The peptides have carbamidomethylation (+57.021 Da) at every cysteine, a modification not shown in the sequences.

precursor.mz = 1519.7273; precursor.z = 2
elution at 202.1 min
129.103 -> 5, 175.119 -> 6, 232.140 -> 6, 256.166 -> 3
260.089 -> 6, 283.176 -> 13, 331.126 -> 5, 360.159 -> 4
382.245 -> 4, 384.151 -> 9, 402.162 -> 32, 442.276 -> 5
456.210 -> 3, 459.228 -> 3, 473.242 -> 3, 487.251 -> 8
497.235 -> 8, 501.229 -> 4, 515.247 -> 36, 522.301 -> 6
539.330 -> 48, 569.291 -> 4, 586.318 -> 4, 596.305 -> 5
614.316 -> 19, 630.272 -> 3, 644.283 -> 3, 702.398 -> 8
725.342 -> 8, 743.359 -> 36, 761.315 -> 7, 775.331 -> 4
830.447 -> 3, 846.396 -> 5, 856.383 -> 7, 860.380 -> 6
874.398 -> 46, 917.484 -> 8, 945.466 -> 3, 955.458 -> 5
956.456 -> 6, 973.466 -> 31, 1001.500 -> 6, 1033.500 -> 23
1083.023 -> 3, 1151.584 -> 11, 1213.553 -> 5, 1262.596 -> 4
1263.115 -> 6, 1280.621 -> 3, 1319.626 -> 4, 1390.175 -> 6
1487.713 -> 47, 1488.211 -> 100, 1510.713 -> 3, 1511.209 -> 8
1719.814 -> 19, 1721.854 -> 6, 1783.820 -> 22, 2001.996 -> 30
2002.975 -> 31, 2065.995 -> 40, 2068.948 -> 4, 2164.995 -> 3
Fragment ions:
* 175.119 = y1
* 232.140 = y2
* 256.166 = int. AAI
* 260.089 = b3
* 283.176 = int. PGK
* 331.126 = b4
* 360.159 = int. VEM
* 382.245 = int. VPGK
* 384.151 = b5-H2O
* 402.162 = b5
* 442.276 = y4
* 459.228 = int. VEMV
* 473.242 = int. IVEM
* 487.251 = a6
* 497.235 = b6-H2O
* 515.247 = b6
* 522.301 = y5-NH3
* 539.330 = y5
* 586.318 = a7
* 596.305 = b7-H2O
* 614.316 = b7
* 702.398 = y6
* 725.342 = b8-H2O
* 743.359 = b8
* 830.447 = y7
* 856.383 = b9-H2O
* 874.398 = b9
* 917.484 = y8
* 945.466 = a10
* 955.458 = b10-H2O
* 956.456 = y16++
* 973.466 = b10
* 1001.500 = y18-CH4SO++
* 1033.500 = y18++
* 1083.023 = y19++
* 1151.584 = y10
* 1262.596 = y22++
* 1280.621 = y11
* 1390.175 = y25++
* 1510.713 = p-H2O++
* 1511.209 = p-NH3++
* 1719.814 = y15-CH4SO
* 1783.820 = y15
* 2001.996 = y18-CH4SO
* 2065.995 = y18
Candidate sequences: {"SGDAAIVEMVPGKPM[+15.9949]CVESFSQYPPLGR": "99%"}
PTMs: oxidation on M15
Theoretical neutral mass: 3037.4348 Da
Precursor error: +1.7 ppm
Matched intensity: 70%
Bond coverage: 19 of 27
Species: Homo sapiens
Order not fixed by the main ion series: S1-D3, P11-G12, P14-V17, S19-F20, P25-L26

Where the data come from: The sample was sourced from Homo sapiens. Experimental condition: strain: MCF7; material: cell line. The digesting enzyme was trypsin. The experiment used HCD for fragmentation.